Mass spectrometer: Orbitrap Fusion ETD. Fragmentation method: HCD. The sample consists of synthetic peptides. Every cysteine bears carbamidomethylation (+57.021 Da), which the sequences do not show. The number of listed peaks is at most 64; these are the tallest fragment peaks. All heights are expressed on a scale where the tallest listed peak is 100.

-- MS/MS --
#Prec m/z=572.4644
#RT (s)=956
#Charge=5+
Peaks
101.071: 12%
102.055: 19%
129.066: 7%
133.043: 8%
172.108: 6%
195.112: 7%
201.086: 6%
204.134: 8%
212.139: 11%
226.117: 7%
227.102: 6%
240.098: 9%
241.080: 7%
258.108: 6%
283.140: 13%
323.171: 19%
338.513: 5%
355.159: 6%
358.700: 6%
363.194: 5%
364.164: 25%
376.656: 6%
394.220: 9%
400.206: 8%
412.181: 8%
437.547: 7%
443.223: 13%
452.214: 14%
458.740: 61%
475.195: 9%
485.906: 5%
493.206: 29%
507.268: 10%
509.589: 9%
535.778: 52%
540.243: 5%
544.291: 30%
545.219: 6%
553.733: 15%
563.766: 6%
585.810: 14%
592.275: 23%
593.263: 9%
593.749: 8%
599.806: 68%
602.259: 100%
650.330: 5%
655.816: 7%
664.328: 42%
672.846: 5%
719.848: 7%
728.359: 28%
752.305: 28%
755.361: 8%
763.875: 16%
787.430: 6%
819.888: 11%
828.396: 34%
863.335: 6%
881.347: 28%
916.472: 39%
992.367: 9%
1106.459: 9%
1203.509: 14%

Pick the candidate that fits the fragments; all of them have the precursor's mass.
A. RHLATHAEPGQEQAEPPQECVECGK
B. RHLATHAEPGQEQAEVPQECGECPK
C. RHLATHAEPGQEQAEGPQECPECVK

A; RHLATHAEPGQEQAEPPQECVECGK. The counts of b and y ions that match are 28 for A, 20 for B and 20 for C.

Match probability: 0.99
Ions assigned: 101.071 is imm. Q, 102.055 is imm. E, 133.043 is imm. C(cam), 195.112 is int PP, 201.086 is int AE, 204.134 is y2, 226.117 is int PQ, 227.102 is int EP, 240.098 is int QE-18, 258.108 is int QE, 283.140 is int PGQ, 323.171 is int PPQ, 338.513 is b9^3, 355.159 is int PQE, 358.700 is b6^2, 364.164 is y3, 376.656 is y6^2, 394.220 is b7^2, 400.206 is b11^3, 412.181 is int EPGQ, 443.223 is b12^3, 452.214 is int EPPQ, 458.740 is b8^2, 475.195 is y4-18, 485.906 is b13^3, 493.206 is y4, 507.268 is b9^2, 509.589 is b14^3, 535.778 is b10^2, 540.243 is int PGQEQ, 545.219 is y9-17^2, 553.733 is y9^2, 592.275 is y5, 593.749 is y10-17^2, 599.806 is b11^2, 602.259 is y10^2, 655.816 is b12-17^2, 664.328 is b12^2, 719.848 is b13-17^2, 728.359 is b13^2, 752.305 is y6, 755.361 is b14-17^2, 763.875 is b14^2, 787.430 is b7, 819.888 is b15-17^2, 828.396 is b15^2, 863.335 is y7-18, 881.347 is y7, 916.472 is b8, 1106.459 is y9, 1203.509 is y10